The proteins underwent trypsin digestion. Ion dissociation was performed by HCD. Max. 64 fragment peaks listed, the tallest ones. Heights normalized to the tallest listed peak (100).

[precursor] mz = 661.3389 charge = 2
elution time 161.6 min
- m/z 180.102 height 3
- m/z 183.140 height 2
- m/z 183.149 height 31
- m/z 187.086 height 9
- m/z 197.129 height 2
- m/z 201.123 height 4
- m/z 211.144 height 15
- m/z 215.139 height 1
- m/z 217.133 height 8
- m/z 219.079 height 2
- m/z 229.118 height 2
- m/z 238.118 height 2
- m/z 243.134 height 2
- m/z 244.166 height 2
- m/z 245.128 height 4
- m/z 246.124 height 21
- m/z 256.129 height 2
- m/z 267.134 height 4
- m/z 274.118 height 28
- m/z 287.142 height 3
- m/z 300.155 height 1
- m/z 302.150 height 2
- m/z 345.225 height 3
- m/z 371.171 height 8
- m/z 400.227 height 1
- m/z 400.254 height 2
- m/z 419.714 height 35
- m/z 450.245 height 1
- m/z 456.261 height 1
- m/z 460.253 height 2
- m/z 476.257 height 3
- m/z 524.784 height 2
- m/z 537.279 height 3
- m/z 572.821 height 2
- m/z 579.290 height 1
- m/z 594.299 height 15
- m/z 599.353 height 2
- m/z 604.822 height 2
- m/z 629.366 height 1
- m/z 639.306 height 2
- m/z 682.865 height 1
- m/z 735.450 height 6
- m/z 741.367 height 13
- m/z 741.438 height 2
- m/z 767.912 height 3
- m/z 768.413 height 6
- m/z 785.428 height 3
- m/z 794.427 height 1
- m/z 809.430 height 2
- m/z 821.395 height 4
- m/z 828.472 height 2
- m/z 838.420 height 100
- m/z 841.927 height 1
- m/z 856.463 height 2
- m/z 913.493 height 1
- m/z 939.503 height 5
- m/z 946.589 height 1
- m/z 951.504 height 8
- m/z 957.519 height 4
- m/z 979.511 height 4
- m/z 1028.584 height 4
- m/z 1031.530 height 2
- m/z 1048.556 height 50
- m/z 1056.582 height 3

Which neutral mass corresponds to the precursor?
Result 1320.663 Da; calc: (m/z − 1.00728) × 2.

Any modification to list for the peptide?
None to report.

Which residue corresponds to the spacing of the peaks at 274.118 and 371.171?
A residue mass of 97.053, that of proline (P), matches the observed gap of 97.053.

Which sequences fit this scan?
SWPLPFGSFAGR, 99%

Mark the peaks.
183.15 int PL-CO; 211.14 int PL; 217.13 int PF-CO; 245.13 int PF; 246.12 a2; 274.12 b2; 302.15 int PFG; 371.17 b3; 419.71 y8^2+; 450.25 y4; 476.26 y9^2+; 524.78 y10^2+; 537.28 y5; 594.30 y6; 741.37 y7; 821.40 y8-NH3; 838.42 y8; 951.50 y9; 1031.53 y10-NH3; 1048.56 y10
Further peaks fit a co-eluting peptide: LRSELWATVTF, charge 2, m/z 661.86; its peaks: 267.13 y2; 599.35 b5; 785.43 b6; 856.46 b7; 957.52 b8; 1056.58 b9